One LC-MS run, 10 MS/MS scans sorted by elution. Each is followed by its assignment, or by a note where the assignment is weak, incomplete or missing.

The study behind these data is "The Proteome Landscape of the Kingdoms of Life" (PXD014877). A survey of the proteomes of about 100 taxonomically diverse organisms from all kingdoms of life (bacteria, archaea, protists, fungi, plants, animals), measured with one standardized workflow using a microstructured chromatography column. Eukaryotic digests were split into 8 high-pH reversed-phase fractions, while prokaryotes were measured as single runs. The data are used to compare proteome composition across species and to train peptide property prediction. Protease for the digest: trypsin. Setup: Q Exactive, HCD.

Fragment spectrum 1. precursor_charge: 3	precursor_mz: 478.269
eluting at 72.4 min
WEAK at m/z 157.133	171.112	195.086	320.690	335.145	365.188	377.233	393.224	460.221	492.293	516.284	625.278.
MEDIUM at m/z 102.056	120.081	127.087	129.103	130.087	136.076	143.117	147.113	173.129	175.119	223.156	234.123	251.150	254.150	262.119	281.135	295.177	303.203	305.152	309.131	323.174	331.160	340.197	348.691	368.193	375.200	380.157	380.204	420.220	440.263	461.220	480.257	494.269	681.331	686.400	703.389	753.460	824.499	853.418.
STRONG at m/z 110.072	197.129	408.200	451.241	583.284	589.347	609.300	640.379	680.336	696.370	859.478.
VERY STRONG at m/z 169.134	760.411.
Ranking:
1. HLTQEALSIHGVK | almost certain, 99%
Ions assigned: imm E at 102.056; imm H at 110.072; y1-H2O at 129.103; y1-NH3 at 130.087; y1 at 147.113; a2 at 223.156; b2 at 251.150; y3 at 303.203; b5++ at 305.152; y6++ at 320.690; y7++ at 377.233; y4 at 440.263; b4 at 480.257; b5 at 609.300; y6 at 640.379; b6 at 680.336; y7 at 753.460; y8 at 824.499

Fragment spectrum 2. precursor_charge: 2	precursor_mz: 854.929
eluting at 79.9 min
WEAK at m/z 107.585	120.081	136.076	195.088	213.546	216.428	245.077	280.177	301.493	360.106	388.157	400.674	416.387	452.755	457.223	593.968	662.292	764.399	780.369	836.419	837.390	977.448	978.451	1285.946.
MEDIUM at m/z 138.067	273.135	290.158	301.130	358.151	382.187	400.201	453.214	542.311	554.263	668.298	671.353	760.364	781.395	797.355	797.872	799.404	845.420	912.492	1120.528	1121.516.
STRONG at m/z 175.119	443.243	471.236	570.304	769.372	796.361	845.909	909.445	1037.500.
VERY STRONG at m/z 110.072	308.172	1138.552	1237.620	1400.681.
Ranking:
1. LGHYVTQLQNTYDR picked at isotope +1 | almost certain, 99%
Ions assigned: imm H at 110.072; imm Y at 136.076; y1 at 175.119; internal-GH at 195.088; internal-HY-CO at 273.135; a3 at 280.177; b3-H2O at 290.158; internal-HY at 301.130; b3 at 308.172; internal-GHY at 358.151; internal-HYV at 400.201; a4 at 443.243; y3 at 453.214; internal-GHYV at 457.223; b4 at 471.236; a5 at 542.311; y4 at 554.263; b5 at 570.304; y5 at 668.298; b6 at 671.353; y12-H2O++ at 760.364; y12++ at 769.372; b7-H2O at 781.395; y6 at 796.361; b7 at 799.404; p-H2O++ at 845.420; p-NH3++ at 845.909; y7 at 909.445; b8 at 912.492; y8 at 1037.500; y9-H2O at 1120.528; y9-NH3 at 1121.516; y9 at 1138.552; y10 at 1237.620; y11 at 1400.681

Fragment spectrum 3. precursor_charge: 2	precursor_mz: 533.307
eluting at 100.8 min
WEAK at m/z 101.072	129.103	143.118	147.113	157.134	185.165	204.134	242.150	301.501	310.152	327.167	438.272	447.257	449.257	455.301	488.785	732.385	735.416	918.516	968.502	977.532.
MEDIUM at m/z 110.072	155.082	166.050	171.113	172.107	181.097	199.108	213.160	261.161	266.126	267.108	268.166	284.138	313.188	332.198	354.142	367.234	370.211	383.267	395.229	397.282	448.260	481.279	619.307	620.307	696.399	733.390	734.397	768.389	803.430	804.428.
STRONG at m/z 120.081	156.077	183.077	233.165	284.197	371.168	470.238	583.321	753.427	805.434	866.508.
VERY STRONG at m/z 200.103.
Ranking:
1. AQLGILVSQH | almost certain, 99%
Ions assigned: imm Q at 101.072; imm H at 110.072; internal-LG-CO at 143.118; y1 at 156.077; internal-LG at 171.113; a2 at 172.107; b2-NH3 at 183.077; internal-LV-CO at 185.165; b2 at 200.103; internal-LV at 213.160; internal-QL at 242.150; y2-H2O at 266.126; y2-NH3 at 267.108; y2 at 284.138; internal-LGI at 284.197; b3 at 313.188; y3-NH3 at 354.142; b4 at 370.211; y3 at 371.168; internal-GILV at 383.267; internal-LGIL at 397.282; y4 at 470.238; y9-H2O++ at 488.785; y5 at 583.321; y6 at 696.399; y7-H2O at 735.416; y7 at 753.427; y8 at 866.508

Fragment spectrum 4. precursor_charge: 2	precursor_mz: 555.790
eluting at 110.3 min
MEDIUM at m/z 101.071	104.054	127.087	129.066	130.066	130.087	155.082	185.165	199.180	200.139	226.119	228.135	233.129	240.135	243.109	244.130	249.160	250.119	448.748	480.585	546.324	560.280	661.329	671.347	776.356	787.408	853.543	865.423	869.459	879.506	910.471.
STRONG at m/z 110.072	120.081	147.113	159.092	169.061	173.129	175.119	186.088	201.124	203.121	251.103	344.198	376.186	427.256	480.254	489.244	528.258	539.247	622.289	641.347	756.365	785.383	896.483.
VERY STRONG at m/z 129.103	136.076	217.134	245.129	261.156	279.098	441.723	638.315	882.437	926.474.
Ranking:
1. GGIPFVYDNK picked at isotope +1 | highly likely, 90%
Ions assigned: imm F at 120.081; y1-H2O at 129.103; y1-NH3 at 130.087; imm Y at 136.076; y1 at 147.113; a3 at 200.139; b3 at 228.135; y2-NH3 at 244.130; y2 at 261.156; internal-PFV at 344.198; y3 at 376.186; y7++ at 441.723; y4 at 539.247; internal-PFVYD at 622.289; y5 at 638.315; y6 at 785.383; y7 at 882.437

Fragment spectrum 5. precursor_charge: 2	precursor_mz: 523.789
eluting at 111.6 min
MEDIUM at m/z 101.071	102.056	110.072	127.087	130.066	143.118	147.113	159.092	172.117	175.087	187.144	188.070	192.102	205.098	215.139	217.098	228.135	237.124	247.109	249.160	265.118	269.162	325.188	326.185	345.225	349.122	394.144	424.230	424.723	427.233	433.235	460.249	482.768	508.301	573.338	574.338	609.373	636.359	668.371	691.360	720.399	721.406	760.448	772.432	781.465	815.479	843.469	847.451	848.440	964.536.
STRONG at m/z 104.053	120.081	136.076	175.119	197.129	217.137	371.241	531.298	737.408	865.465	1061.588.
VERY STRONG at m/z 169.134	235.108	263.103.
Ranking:
1. YTLLQTGHI picked at isotope +1 | more likely than not, 70%
2. something else | less likely, 30%
Ions assigned: imm Q at 101.071; imm H at 110.072; imm Y at 136.076; a2 at 237.124; b2-H2O at 247.109; b2 at 265.118; y2 at 269.162; y3 at 326.185; y4 at 427.233; y6 at 668.371; b6 at 720.399; b6 iso1 at 721.406; y7 at 781.465

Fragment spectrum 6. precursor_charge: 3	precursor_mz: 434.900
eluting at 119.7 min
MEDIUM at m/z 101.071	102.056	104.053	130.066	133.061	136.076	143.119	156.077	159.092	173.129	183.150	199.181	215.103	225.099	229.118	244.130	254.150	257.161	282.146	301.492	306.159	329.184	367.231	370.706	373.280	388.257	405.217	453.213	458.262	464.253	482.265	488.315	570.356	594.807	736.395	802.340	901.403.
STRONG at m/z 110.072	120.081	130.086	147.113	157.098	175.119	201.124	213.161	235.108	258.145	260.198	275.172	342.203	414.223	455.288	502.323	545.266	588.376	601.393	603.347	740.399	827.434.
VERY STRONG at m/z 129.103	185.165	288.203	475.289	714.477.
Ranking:
1. IVDFSHSLDLR picked at isotope +1 | almost certain, 99%
Ions assigned: imm H at 110.072; imm F at 120.081; y1 at 175.119; a2 at 185.165; b2 at 213.161; y2 at 288.203; internal-LDL at 342.203; y6++ at 370.706; y7-H2O++ at 405.217; y7++ at 414.223; internal-HSLD at 453.213; y9++ at 545.266; y10++ at 594.807; y5 at 603.347; y6 at 740.399; y7 at 827.434

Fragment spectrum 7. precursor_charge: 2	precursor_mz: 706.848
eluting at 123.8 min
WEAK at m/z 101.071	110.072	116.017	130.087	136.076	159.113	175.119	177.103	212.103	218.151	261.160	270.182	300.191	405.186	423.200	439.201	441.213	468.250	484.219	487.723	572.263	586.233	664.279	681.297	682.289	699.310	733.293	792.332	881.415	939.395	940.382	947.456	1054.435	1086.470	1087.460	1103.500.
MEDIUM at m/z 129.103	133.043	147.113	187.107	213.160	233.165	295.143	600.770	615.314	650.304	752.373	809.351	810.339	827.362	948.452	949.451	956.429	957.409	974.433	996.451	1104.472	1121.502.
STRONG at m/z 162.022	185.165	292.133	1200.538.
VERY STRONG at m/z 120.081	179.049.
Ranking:
1. LVGFDEHFSYAK | almost certain, 99%
Ions assigned: imm H at 110.072; imm F at 120.081; y1-H2O at 129.103; y1-NH3 at 130.087; imm Y at 136.076; y1 at 147.113; a2 at 185.165; b2 at 213.160; y2 at 218.151; b3 at 270.182; y7++ at 441.213; y4 at 468.250; y9++ at 572.263; y10++ at 600.770; y5 at 615.314; y11++ at 650.304; y6 at 752.373; y7 at 881.415; y8 at 996.451; y10 at 1200.538

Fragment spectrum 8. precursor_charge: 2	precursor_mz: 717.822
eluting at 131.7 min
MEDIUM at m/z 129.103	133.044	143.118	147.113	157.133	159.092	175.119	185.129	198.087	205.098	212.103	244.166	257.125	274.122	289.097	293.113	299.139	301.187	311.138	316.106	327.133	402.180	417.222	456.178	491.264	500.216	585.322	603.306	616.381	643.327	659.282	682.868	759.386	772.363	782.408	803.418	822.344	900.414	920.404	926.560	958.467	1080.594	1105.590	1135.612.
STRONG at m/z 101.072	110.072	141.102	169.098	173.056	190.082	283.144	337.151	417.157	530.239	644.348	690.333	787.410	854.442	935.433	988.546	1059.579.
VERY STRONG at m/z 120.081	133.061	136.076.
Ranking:
1. IC(cam)QQIEYYFGN | almost certain, 99%
Ions assigned: imm Q at 101.072; imm F at 120.081; imm C(cam) at 133.044; y1 at 133.061; imm Y at 136.076; y2-NH3 at 173.056; y2 at 190.082; internal-FG at 205.098; internal-QQ at 257.125; b2 at 274.122; internal-YF-CO at 283.144; internal-C(cam)Q at 289.097; internal-EY at 293.113; internal-YY-CO at 299.139; internal-YF at 311.138; internal-YY at 327.133; y3 at 337.151; b3 at 402.180; internal-C(cam)QQ at 417.157; internal-EYY at 456.178; y4 at 500.216; b4 at 530.239; b5 at 643.327; b6 at 772.363; b7 at 935.433

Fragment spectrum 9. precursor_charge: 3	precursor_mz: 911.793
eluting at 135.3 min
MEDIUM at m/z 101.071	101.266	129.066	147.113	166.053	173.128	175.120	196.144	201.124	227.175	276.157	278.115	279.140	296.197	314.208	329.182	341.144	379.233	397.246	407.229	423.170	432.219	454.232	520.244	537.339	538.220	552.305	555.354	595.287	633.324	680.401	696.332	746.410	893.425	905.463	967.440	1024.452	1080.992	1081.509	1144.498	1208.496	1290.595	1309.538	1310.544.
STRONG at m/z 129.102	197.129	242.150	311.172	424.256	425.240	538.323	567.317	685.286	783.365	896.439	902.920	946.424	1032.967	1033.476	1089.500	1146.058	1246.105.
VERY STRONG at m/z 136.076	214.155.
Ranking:
1. QISILLNQGSLQM(ox)GEAHSQEYLEK picked at isotope +1 | highly likely, 90%
Ions assigned: a1 at 101.071; y1-H2O at 129.102; imm Y at 136.076; y1 at 147.113; internal-IS-CO at 173.128; internal-IS at 201.124; a2 at 214.155; internal-IL at 227.175; b2 at 242.150; y2 at 276.157; internal-ISI-H2O at 296.197; b3-H2O at 311.172; internal-ISI at 314.208; b3 at 329.182; b4-H2O at 424.256; b4-NH3 at 425.240; b5-H2O at 537.339; b5-NH3 at 538.323; y4 at 552.305; b5 at 555.354; y7 at 896.439; y16-H2O++ at 902.920; p-H2O+++ at 905.463; y17-NH3++ at 967.440; y18-NH3++ at 1024.452; y18++ at 1032.967; y8 at 1033.476; y19-NH3++ at 1080.992; y19++ at 1089.500; y20++ at 1146.058; y22++ at 1246.105; y11 at 1290.595

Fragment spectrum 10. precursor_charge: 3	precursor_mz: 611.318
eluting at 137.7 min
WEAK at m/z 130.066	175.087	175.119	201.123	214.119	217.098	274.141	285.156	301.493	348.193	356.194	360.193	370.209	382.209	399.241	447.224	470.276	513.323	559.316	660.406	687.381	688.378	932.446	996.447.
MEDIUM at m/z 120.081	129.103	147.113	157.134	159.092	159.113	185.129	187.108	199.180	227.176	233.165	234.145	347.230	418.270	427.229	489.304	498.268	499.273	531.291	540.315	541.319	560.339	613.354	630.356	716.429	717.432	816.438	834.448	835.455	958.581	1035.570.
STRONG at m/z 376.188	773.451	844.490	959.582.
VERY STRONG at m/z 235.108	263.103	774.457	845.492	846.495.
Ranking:
1. IANAGLGNGMSRHQLHR | about even, 55%
2. something else | about even, 45%
Ions assigned: a2 at 157.134; y1 at 175.119; b2 at 185.129; b4 at 370.209; b5 at 427.229; b6 at 540.315